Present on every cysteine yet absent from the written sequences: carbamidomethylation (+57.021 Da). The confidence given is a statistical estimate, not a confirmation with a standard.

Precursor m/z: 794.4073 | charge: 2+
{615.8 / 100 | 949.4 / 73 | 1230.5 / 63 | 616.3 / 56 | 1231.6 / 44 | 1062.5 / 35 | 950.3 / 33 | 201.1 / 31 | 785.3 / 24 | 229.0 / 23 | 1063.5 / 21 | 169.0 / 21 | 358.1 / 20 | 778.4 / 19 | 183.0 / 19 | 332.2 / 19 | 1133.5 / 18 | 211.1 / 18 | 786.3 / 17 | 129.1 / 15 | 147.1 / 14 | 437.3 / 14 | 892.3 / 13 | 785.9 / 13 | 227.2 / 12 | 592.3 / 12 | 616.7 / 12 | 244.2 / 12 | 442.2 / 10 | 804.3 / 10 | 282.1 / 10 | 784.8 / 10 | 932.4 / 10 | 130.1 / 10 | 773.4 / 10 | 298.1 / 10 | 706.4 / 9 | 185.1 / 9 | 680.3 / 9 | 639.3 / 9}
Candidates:
1. EVEPALGNGEFLGQK	99%
Chemical formula: C70H110N18O24
Precursor error: +3.8 ppm
Bond coverage: 10 of 14
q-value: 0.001
Order taken from the database: E1-V2, G9-E10, F11-L12, G13-Q14
Labelled peaks: y1-H2O (129.1) | y1 (147.1) | a2 (201.1) | b2-H2O (211.1) | b2 (229.0) | y3 (332.2) | b3 (358.1) | b4-H2O (437.3) | y5 (592.3) | y12(2+) (615.8) | b6 (639.3) | y13(2+) (680.3) | y7 (778.4) | p-H2O(2+) (785.3) | y8 (892.3) | y9-NH3 (932.4) | y9 (949.4) | y9 13C (950.3) | y10 (1062.5) | y10 13C (1063.5) | y11 (1133.5) | y12 (1230.5) | y12 13C (1231.6)

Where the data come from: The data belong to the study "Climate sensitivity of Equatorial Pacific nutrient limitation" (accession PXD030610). Sample conditions: organism: marine plankton community; material: filtered near-surface seawater particles. Enzyme: trypsin. The instrument was Orbitrap Fusion. Fragments were measured at unit resolution, so match them within 0.5 m/z.